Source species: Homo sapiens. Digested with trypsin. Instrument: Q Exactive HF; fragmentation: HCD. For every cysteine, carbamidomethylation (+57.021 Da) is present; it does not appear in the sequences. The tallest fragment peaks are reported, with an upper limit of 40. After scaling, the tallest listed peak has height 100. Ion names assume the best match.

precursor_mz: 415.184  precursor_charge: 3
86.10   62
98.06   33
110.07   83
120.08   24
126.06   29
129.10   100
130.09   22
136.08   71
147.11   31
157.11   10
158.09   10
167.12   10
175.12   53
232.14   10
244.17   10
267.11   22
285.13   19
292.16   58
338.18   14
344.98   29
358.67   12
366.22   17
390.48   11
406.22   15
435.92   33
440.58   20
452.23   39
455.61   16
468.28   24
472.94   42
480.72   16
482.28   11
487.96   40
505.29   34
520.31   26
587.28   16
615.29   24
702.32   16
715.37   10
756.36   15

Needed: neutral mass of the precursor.
Evaluating 3 × (m/z − 1.00728) gives 1242.530 Da.

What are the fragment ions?
175.12	y1
338.18	y2
452.23	y3
615.29	y4
702.32	y5
267.11	b2
157.11	y1-H2O
158.09	y1-NH3
110.07	Imm-H
136.08	Imm-Y

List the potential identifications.
HESTSSYNYR (prob. 0.99)